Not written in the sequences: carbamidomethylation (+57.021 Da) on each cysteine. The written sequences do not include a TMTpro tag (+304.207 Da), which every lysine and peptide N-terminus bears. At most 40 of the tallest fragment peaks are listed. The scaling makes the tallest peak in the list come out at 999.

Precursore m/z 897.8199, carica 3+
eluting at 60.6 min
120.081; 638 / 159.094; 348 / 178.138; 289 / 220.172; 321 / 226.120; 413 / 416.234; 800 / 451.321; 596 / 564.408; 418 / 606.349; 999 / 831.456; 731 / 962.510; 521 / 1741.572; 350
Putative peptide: ATEPQMVLFNLYDDWLK [high]
Mods: only the fixed ones
Monoisotopic mass: 2690.4275 Da
Protein: Pre-mRNA-processing-splicing factor 8 (Prpf8, Q99PV0)
Position in protein: 1909-1925
Peak annotations:
* 120.081 = immonium F
* 159.094 = immonium W
* 226.120 = internal PQ
* 451.321 = y1
* 564.408 = y2
* 606.349 = b3
* 831.456 = b5
* 962.510 = b6

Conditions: The sample originates from Mus musculus. Sample conditions: material: medial prefrontal cortex. Peptides were generated by digestion with trypsin. Instrument | Orbitrap Fusion Lumos.